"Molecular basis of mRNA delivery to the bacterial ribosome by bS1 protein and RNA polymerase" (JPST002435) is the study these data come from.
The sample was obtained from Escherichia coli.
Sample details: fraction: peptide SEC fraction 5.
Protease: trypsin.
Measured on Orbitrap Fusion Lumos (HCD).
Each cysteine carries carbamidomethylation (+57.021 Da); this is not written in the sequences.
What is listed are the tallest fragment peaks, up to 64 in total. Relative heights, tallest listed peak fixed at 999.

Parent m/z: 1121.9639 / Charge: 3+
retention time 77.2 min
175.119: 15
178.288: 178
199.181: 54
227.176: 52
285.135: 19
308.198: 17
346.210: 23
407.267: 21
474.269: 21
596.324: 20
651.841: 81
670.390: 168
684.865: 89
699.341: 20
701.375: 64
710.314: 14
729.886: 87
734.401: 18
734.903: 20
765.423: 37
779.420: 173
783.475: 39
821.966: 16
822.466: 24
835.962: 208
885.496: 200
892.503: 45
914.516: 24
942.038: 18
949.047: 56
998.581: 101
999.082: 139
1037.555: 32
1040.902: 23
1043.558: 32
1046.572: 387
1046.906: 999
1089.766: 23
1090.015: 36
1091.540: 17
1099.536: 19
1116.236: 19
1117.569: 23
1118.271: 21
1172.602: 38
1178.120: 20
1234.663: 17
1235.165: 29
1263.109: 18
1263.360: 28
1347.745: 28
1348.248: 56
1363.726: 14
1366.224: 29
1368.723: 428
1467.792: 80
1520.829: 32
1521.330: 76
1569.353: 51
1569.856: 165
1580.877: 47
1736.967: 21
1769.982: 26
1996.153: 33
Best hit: ILPPLVSSIVEDHQVGVIVPVEEMLPVQAQK - 0.90
Mods: none | Molecular formula: C153H255N37O45S | Calculated monoisotopic mass: 3362.8524 Da | Precursor mass error: +5.2 ppm | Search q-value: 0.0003 | Protein: Protein AroM (aroM, P0AE28) | Organism: Escherichia coli | Precursor neutral mass: 3362.870 Da
Assigned peaks:
199.181 → a2+
227.176 → b2+
308.198 → int(LPP)
346.210 → y3+
407.267 → int(PPLV)
474.269 → y4+
670.390 → y6+
684.865 → y12++
699.341 → int(PVEEML)
734.401 → y13++
734.903 → y13++ 13C
783.475 → y7+
892.503 → b17++
914.516 → y8+
949.047 → b18++
998.581 → b19++
999.082 → b19++ 13C
1043.558 → y9+
1046.572 → y29+++
1046.906 → y29+++ 13C
1172.602 → y10+
1347.745 → b25++
1348.248 → b25++ 13C
1366.224 → y25++
1368.723 → y12+
1467.792 → y13+
1520.829 → y28++
1521.330 → y28++ 13C
1569.353 → y29++
1569.856 → y29++ 13C
1580.877 → y14+
1736.967 → y16+
1996.153 → b19+